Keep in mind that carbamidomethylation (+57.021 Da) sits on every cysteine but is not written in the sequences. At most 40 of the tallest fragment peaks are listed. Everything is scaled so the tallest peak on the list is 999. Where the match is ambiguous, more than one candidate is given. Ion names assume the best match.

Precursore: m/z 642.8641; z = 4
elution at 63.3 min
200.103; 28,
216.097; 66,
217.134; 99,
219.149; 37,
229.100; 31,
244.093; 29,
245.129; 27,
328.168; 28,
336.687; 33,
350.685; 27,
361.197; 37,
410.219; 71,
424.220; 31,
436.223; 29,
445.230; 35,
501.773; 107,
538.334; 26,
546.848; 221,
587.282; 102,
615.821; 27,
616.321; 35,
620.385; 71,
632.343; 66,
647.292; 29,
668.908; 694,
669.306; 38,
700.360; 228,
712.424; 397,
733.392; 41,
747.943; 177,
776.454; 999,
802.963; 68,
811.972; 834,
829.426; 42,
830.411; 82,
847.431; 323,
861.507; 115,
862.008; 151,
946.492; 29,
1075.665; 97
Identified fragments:
mz,ion
546.848,y9(2+)
620.385,y10(2+)
668.908,y11(2+)
712.424,y12(2+)
747.943,y13(2+)
776.454,y14(2+)
811.972,y15(2+)
861.507,y16(2+)
216.097,b2
587.282,b5
700.360,b6
350.685,b6(2+)
847.431,b7
424.220,b7(2+)
946.492,b8
1075.665,y9-17
538.334,y9-17(2+)
802.963,y15-18(2+)
829.426,b7-18
830.411,b7-17
200.103,internal-AGA
217.134,internal-PF-28
244.093,internal-NE
245.129,internal-PF
862.008,y16(2+) iso1
Call: NTKNELFVAGASPFPVLRPILER (0.99)
Chemical formula: C118H190N32O32
Monoisotopic mass: 2567.4224 Da
Intensity explained: 89%
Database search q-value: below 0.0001
Organism: Caulobacter vibrioides
Order not fixed by the main ion series: N1-T2, K3-E5, P15-R23

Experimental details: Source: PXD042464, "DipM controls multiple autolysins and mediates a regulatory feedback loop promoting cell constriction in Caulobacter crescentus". Sample organism: Caulobacter vibrioides. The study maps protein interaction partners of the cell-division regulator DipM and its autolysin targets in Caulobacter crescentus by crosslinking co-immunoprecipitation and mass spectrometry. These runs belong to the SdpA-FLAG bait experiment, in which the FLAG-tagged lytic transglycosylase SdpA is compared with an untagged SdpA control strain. The digest was prepared with trypsin. How were the spectra acquired? On Q Exactive Plus, using HCD.